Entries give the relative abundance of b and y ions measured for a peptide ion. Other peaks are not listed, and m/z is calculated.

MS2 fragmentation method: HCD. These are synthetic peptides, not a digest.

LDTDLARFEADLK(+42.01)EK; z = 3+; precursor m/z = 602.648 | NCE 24
229.118	19	b2
330.166	2	b3
445.193	2	b4
446.261	1	y3
531.267	1	b9++
558.277	1	b5
559.345	3	y4
589.314	4	y9++
624.833	15	y10++
674.372	2	y5
681.375	16	y11++
738.888	21	y12++
745.409	4	y6
789.412	100	y13++
846.926	53	y14++
1021.520	1	y8

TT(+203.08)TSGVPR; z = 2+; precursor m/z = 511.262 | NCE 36
175.119	36	y1
272.172	74	y2
428.262	49	y4
515.294	100	y5
616.341	89	y6

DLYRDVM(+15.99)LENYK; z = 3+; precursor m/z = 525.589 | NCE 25
147.113	1	y1
229.118	11	b2
310.176	2	y2
332.158	1	b5++
333.676	1	y5++
381.693	2	b6++
407.194	4	y6++
424.219	3	y3
455.210	5	b7++
456.728	2	y7++
514.242	1	y8++
553.262	8	y4
592.292	10	y9++
663.310	7	b5
666.346	20	y5
673.824	100	y10++
730.366	1	y11++
762.378	7	b6
813.381	5	y6
909.413	3	b7

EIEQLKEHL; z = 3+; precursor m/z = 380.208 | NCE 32
132.102	96	y1
243.134	55	b2
269.161	100	y2
320.195	19	y5++
384.224	5	y6++
398.203	51	y3
448.745	19	y7++
526.298	88	y4
639.382	64	y5
767.441	5	y6
896.484	5	y7

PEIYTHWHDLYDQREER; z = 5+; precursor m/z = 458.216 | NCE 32
175.119	12	y1
227.103	21	b2
295.156	1	y4++
304.162	14	y2
340.187	10	b3
355.503	3	b8+++
359.186	100	y5++
370.184	2	y8+++
371.182	1	b6++
393.845	14	b9+++
416.699	15	y6++
431.540	2	b10+++
433.204	5	y3
454.213	2	y10+++
498.231	39	y7++
503.250	2	b4
516.239	4	y11+++
524.237	5	b12+++
532.751	5	b8++
554.773	20	y8++
561.926	12	y12+++
590.265	22	b9++
595.608	7	y13+++
604.298	1	b5
612.286	13	y9++
646.807	3	b10++
649.963	7	y14+++
680.816	13	y10++
741.357	2	b6
773.855	13	y11++
842.385	1	y12++
927.436	2	b7

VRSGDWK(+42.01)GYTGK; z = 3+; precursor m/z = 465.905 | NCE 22
147.113	1	y1
204.134	5	y2
256.177	1	b2
263.137	1	y5++
305.182	8	y3
348.190	10	y6++
351.172	3	b6++
436.225	18	b7++
441.229	12	y7++
464.735	4	b8++
468.245	6	y4
515.257	18	b5
525.267	100	y5
596.791	1	b10++
695.372	11	y6
701.337	9	b6
871.442	2	b7
928.464	1	b8

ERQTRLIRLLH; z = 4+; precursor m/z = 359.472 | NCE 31
156.077	100	y1
191.626	1	y3++
269.161	8	y2
269.677	2	y4++
286.151	7	b2
307.543	2	y7+++
326.219	14	y5++
336.183	16	b5++
341.226	10	y8+++
351.881	85	b8+++
382.245	4	y3
382.761	20	y6++
383.912	22	y9+++
389.575	34	b9+++
392.725	8	b6++
414.210	3	b3
427.270	37	b10+++
449.267	10	b7++
511.335	4	y8++
515.257	2	b4
527.317	5	b8++
538.346	3	y4
575.364	8	y9++
583.859	3	b9++
651.430	3	y5
764.514	1	y6

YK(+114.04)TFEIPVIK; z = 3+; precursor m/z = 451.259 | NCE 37
136.074	25	imm(Y)
147.113	44	y1
228.663	35	y4++
260.197	76	y2
359.265	18	y3
406.208	13	b2
456.318	100	y4
507.256	15	b3
569.402	9	y5
654.325	8	b4
698.445	4	y6
783.367	14	b5
845.513	2	y7

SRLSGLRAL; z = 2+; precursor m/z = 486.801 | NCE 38
132.102	50	y1
203.139	15	y2
244.140	18	b2
357.224	15	b3
359.240	4	y3
385.735	34	b7++
421.254	8	b8++
443.285	4	y8++
444.257	7	b4
501.278	32	b5
529.346	18	y5
614.362	25	b6
616.378	100	y6
729.462	83	y7

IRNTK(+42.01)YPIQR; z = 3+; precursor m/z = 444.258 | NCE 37
175.119	17	y1
243.145	1	b4++
257.161	13	y4++
270.192	4	b2
303.178	14	y2
328.198	2	b5++
384.235	4	b3
416.262	18	y3
485.283	9	b4
513.314	100	y4
655.389	29	b5
676.378	17	y5
818.452	5	b6

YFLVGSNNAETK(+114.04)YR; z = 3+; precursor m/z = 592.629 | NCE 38
175.119	59	y1
311.139	62	b2
338.182	34	y2
424.223	17	b3
580.320	22	y3
681.368	83	y4
810.410	100	y5
881.448	48	y6
995.490	26	y7
1109.533	19	y8
1196.558	10	b11
1253.587	31	y10

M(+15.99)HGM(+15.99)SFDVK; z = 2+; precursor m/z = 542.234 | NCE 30
147.113	44	y1
246.181	100	y2
285.102	33	b2
342.123	6	b3
361.208	5	y3
419.647	3	b7++
468.716	19	y8++
489.158	5	b4
508.277	2	y4
576.190	4	b5
595.309	6	y5
723.259	2	b6
742.344	3	y6
799.365	41	y7
838.286	46	b7
936.424	6	y8
937.354	8	b8

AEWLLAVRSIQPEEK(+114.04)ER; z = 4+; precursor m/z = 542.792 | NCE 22
175.119	1	y1
201.087	50	b2
304.162	2	y2
387.166	10	b3
451.222	27	y6++
495.599	2	y11+++
500.250	5	b4
513.790	1	b9++
515.252	2	y7++
519.278	10	y12+++
546.299	3	y3
556.972	23	y13+++
594.667	23	y14+++
613.334	3	b5
634.362	4	b11++
656.694	100	y15+++
675.342	10	y4
684.372	2	b6
693.360	6	y10++
699.708	4	y16+++
742.894	10	y11++
778.413	28	y12++
804.385	2	y5
834.955	61	y13++
891.497	10	y14++
901.437	21	y6
1029.496	1	y7

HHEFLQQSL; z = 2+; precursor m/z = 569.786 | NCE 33
110.071	17	imm(H)
132.102	34	y1
219.134	56	y2
275.125	58	b2
276.122	15	b4++
332.664	19	b5++
347.193	8	y3
396.693	55	b6++
404.168	21	b3
460.722	14	b7++
504.238	5	b8++
551.236	77	b4
664.320	100	b5
792.379	80	b6
920.437	16	b7